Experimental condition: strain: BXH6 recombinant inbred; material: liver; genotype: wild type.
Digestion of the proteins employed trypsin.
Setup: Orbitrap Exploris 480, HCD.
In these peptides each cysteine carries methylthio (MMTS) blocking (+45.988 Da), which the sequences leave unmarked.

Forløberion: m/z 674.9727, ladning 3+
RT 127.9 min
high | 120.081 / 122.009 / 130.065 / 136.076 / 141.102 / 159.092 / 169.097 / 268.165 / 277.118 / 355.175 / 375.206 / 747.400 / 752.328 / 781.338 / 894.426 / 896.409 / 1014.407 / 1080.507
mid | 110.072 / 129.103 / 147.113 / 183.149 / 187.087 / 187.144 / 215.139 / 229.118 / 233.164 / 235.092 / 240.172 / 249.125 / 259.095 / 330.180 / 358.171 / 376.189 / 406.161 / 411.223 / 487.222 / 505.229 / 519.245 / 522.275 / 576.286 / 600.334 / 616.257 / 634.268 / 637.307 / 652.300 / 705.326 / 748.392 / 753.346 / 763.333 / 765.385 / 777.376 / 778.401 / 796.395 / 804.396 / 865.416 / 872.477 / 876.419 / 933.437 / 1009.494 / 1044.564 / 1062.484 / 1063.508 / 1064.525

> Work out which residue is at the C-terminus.
Lysine, symbol K.

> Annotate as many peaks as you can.
- y1 +K, 147.113
- y3 +PM, 375.206
- y4 +F, 522.275
- y5 +D, 637.307
- y6 +D, 752.328
- y7 +L, 865.416
- y8 +C, 1014.407
- b6, 600.334
- b7 +F, 747.400
- b8 +C, 896.409
- b9 +L, 1009.494
- y1-H2O, 129.103
- imm. F, 120.081

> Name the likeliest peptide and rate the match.
  KVDSAVFCLCLDDFPMK (secure)

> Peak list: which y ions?
y1, y3, y4, y5, y6, y7 and y8.